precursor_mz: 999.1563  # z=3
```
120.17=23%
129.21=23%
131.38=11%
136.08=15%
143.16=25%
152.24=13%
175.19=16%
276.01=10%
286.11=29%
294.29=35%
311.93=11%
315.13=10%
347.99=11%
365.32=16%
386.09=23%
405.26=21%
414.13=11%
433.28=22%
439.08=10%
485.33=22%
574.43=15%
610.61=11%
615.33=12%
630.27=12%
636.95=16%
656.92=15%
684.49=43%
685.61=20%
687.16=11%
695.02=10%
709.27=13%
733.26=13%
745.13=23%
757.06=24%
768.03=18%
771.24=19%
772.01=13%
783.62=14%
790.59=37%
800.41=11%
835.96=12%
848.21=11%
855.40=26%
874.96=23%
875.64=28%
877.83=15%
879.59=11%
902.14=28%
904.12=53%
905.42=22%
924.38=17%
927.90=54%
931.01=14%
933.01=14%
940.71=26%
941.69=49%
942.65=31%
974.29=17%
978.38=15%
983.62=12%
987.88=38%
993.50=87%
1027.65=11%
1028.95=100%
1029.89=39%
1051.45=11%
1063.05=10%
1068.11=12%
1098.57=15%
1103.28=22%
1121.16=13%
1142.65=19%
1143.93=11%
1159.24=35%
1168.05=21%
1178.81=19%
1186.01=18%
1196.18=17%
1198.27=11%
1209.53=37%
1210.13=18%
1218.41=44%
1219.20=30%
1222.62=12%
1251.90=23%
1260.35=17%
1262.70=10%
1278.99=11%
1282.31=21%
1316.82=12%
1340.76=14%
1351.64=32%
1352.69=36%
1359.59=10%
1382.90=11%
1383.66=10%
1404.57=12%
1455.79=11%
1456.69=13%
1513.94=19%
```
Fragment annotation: 1028.95 (b18^2); 993.50 (parent-H2O^3); 927.90 (b16^2); 1218.41 (y21^2); 294.29 (y2); 1351.64 (b24^2); 286.11 (b3); 940.71 (y8); 855.40 (y22^3); 143.16 (a2); 129.21 (y1-H2O); 120.17 (immonium F); 874.96 (y15^2); 1103.28 (y19^2); 433.28 (b4); 1282.31 (y22^2); 771.24 (b13^2); 1142.65 (y10); 974.29 (y17^2); 365.32 (y3); 1340.76 (y12-H2O); 1455.79 (y13)
Top candidate: GLDFKTEEEVVRHPTDSDPFSMLAFK (confident)
Modified residues: none
Formula: C134H203N33O43S
Theoretical neutral mass: 2994.4433 Da
Mass error: +1.3 ppm
Matched intensity: 33%
Cleavages seen: 11 of 25
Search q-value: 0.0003
Protein: Elongation factor G (fusA, A9W4P8)
Protein positions: 290-315
Taxon: Methylorubrum extorquens
Neutral mass: 2994.447 Da
Order not fixed by the main ion series: G1-D3, T6-E7, R12-H13, P14-D16, S17-D18, P19-L23, F25-K26

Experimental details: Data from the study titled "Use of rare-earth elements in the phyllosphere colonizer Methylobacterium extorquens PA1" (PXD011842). The sample was taken from Methylorubrum extorquens PA1. The proteins were cleaved with trypsin. Measured on Orbitrap Fusion (HCD). Fragment masses are of low resolution, good to about 0.5 m/z.